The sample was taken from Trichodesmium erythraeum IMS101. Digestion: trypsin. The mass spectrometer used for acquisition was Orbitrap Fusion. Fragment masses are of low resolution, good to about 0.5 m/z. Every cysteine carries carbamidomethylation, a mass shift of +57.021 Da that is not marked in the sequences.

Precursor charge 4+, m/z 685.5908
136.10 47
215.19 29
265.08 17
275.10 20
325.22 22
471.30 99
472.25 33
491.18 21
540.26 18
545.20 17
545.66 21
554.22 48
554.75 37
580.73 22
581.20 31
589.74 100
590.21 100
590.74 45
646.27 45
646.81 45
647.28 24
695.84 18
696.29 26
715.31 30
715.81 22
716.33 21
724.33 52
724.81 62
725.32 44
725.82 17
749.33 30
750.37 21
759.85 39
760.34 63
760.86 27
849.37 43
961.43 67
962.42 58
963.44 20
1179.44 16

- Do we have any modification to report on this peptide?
  Yes, modified as follows: oxidation on M17.

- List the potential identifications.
  ELVAYHEAGHALVGALM(ox)PDYDPVQK 0.99

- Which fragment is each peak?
  136.10 imm. Y; 215.19 a2; 275.10 y2; 471.30 y4; 472.25 y4 isotope; 554.22 b10(2+); 589.74 b11(2+); 646.27 b12(2+); 695.84 b13(2+); 724.33 b14(2+); 749.33 y6; 760.34 b15(2+); 961.43 y8

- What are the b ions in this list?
  b10, b11, b12, b13, b14 and b15.

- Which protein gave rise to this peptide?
  ATP-dependent zinc metalloprotease FtsH (ftsH, Q10Y67), residues 415 to 439.

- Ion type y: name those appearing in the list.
  y2, y4, y6 and y8.

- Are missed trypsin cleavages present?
  No missed cleavages.